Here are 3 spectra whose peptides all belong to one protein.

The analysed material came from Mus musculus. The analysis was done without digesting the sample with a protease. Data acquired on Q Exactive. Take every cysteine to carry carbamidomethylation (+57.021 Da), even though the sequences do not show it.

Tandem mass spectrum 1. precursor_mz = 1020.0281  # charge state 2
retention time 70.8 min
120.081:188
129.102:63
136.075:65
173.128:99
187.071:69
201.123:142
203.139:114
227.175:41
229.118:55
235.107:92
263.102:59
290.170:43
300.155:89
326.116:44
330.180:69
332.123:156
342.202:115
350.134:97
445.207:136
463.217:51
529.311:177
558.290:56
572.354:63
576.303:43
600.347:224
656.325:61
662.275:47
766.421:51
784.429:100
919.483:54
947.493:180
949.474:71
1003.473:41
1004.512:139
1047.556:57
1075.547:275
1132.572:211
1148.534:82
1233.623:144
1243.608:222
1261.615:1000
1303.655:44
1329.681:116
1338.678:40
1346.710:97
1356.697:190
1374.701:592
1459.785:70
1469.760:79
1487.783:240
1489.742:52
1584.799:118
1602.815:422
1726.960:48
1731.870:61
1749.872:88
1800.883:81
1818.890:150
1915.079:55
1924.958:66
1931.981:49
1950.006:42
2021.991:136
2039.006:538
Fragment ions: 203.139 (y2 +LA), 290.170 (y3 +S), 529.311 (b5), 600.347 (b6 +A), 784.429 (b8 +PS), 947.493 (b9 +Y), 1004.512 (b10 +G), 1075.547 (b11 +A), 1132.572 (b12 +G), 1261.615 (b13 +E), 1374.701 (b14 +L), 1487.783 (b15 +L), 1602.815 (b16 +D), 1749.872 (b17 +F), 1950.006 (b19 +SL), 766.421 (b8-H2O), 1243.608 (b13-H2O), 1356.697 (b14-H2O), 1469.760 (b15-H2O), 1584.799 (b16-H2O), 1731.870 (b17-H2O), 1818.890 (b18-H2O), 1931.981 (b19-H2O), 572.354 (a6), 1047.556 (a11), 1233.623 (a13), 1346.710 (a14), 1459.785 (a15), 173.128 (internal SL-CO), 187.071 (internal GE), 201.123 (internal SL), 227.175 (internal LL), 229.118 (internal LD), 235.107 (internal FS), 263.102 (internal DF), 300.155 (internal GEL), 332.123 (internal DFS-H2O), 342.202 (internal LLD), 350.134 (internal DFS), 463.217 (internal LDFS), 120.081 (imm. F), 136.075 (imm. Y)
Rank 1: LGTTRAPSYGAGELLDFSLA, 99%

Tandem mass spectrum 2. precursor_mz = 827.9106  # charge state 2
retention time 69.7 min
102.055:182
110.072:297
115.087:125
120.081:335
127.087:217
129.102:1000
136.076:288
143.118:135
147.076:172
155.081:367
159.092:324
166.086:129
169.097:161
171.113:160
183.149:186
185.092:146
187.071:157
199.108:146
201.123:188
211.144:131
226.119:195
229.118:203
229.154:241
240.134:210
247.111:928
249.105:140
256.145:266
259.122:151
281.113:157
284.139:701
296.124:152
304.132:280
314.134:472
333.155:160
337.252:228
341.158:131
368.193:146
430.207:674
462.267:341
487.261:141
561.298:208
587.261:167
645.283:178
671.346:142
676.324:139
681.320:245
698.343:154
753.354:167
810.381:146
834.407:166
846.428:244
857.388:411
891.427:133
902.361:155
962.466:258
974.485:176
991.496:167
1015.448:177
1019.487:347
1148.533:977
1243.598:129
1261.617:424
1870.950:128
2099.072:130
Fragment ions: 166.086 (y1 +F), 281.113 (y2 +D), 698.343 (y13 2+), 487.261 (b5), 671.346 (b7 +PS), 834.407 (b8 +Y), 891.427 (b9 +G), 962.466 (b10 +A), 1019.487 (b11 +G), 1148.533 (b12 +E), 1261.617 (b13 +L), 1243.598 (b13-H2O), 991.496 (a11), 102.055 (imm. E), 120.081 (imm. F), 136.076 (imm. Y)
Rank 1: GTTRAPSYGAGELLDF, 99%
Likely also present: GAPTDPAAAGSLGPWGPM, charge 2, m/z 826.89; its peaks: 226.119 (b3), 247.111 (y2), 304.132 (y3), 587.261 (y5), 681.320 (b8)

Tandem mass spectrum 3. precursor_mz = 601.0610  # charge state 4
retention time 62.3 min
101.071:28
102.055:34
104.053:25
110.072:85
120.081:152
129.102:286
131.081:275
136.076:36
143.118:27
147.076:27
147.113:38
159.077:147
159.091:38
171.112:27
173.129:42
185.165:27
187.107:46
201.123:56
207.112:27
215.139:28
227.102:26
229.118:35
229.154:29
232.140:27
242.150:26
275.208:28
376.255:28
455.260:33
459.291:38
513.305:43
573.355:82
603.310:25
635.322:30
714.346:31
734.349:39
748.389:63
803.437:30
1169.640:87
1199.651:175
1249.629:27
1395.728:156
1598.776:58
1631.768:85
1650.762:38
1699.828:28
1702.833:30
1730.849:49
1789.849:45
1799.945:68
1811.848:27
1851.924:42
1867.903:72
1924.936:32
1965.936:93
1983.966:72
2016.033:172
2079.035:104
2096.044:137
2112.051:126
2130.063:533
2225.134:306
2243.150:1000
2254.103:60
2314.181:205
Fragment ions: 147.113 (y1 +K), 275.208 (y2 +K), 376.255 (y3 +T), 1169.640 (y10), 1395.728 (y12 +PE), 2016.033 (y17), 2130.063 (y18 +N), 2243.150 (y19 +L), 748.389 (y19 3+), 2314.181 (y20 +A), 159.077 (b2 +SA), 1789.849 (b16), 129.102 (y1-H2O), 1851.924 (y16-NH3), 2112.051 (y18-H2O), 2225.134 (y19-H2O), 131.081 (a2), 201.123 (internal EV-CO), 227.102 (internal PE), 229.118 (internal EV), 101.071 (imm. Q), 102.055 (imm. E), 110.072 (imm. H), 120.081 (imm. F)
Rank 1: SALNFRETSPEQRGSEVHTKK, 99%

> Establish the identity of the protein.
Desmin (Des, P31001).

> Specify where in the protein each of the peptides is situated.
LGTTRAPSYGAGELLDFSLA (74-93), GTTRAPSYGAGELLDF (75-90), SALNFRETSPEQRGSEVHTKK (423-443).

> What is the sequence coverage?
9% (41 of 469 residues).